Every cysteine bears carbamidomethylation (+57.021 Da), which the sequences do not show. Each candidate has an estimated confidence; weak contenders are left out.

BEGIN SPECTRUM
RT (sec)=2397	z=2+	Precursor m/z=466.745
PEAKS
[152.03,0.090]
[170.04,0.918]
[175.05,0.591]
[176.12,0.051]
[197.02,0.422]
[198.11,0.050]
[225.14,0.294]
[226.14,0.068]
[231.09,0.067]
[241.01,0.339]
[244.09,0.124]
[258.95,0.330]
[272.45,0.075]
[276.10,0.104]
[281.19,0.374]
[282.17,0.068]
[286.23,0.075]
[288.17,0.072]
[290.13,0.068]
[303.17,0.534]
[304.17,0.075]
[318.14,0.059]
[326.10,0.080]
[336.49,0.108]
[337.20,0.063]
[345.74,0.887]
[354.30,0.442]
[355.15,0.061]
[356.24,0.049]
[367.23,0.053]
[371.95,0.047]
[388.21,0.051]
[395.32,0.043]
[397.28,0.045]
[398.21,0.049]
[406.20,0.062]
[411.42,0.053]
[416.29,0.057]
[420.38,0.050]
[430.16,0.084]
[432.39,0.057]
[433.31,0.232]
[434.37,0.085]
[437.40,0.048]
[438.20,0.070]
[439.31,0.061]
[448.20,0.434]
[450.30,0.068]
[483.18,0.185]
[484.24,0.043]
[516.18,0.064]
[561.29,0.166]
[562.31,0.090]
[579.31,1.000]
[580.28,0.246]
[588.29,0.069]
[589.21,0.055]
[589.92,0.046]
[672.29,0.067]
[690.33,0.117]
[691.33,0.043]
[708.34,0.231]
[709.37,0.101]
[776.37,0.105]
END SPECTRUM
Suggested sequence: (pyro)-QLEEFKR (0.99)
PTMs: cyclisation to pyroglutamate on the N-terminus; Formula: C42H65N11O13; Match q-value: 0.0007; Neutral mass: 931.475 Da; Order not fixed by the main ion series: Q1-L2
Peak assignments: y4 579.31; y1 175.05; y2 303.17; a2 197.02; b2 225.14; y4 isotope 580.28; y3-NH3 433.31; y5 708.34; b4 483.18; y4-H2O 561.29; y5-H2O 690.33; y5 isotope 709.37; y3-NH3 isotope 434.37; a3 326.10; y2-NH3 286.23; y3 450.30; y4++ 290.13; b3-NH3 337.20; b4 isotope 484.24

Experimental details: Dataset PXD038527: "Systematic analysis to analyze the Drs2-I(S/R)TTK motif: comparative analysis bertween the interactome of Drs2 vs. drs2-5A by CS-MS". Organism: Saccharomyces cerevisiae. The study examines which proteins bind the ISTTK motif in the N-terminal tail of the yeast flippase Drs2. GFP pull-downs after in vivo DSSO crosslinking compare the interactome of Drs2-GFP with that of the drs2-5A-GFP mutant (ISTTK replaced by AAAAA). The sample: material: cells; treatment: DSSO crosslinking 2.5 mM; extract: GFP-Trap pull-down. The proteins underwent trypsin digestion. Instrument = LTQ Orbitrap Velos; fragmentation = CID. Fragments were measured at unit resolution, so match them within 0.5 m/z.